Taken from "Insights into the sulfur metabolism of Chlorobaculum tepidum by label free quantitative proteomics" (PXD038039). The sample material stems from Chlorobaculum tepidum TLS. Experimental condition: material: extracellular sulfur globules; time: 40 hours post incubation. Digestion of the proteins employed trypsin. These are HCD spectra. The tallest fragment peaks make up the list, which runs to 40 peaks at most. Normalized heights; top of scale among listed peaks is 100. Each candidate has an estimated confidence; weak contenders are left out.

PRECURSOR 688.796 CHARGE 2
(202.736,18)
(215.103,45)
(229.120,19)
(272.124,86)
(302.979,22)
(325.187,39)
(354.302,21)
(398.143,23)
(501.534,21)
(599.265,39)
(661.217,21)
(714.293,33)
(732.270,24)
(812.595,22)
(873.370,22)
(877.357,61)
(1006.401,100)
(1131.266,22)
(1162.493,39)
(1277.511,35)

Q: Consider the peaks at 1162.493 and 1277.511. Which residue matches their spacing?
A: The distance between the peaks is 115.018, which fits the residue mass of aspartate (D), 115.027.

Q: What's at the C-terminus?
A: Lysine, written K.

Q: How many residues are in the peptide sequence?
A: Residue count: 12.

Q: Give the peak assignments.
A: y8 at 1006.401, b3 at 272.124, y7 at 877.357, b2 at 215.103, y5 at 599.265, y10 at 1162.493, y11 at 1277.511, y6 at 714.293, internal VE at 229.120

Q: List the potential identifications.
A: VDGVEYDSSYDK
Certainty: high, 99%

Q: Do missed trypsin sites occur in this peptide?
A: No missed cleavages.

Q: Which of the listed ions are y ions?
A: y5, y6, y7, y8, y10 and y11.

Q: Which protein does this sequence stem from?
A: Tia invasion determinant-related protein (CT0517, Q8KF15), residues 152 to 163.

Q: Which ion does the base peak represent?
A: m/z 1006.401 is labelled y8, which refers to the last 8 residues (EYDSSYDK), charge 1+.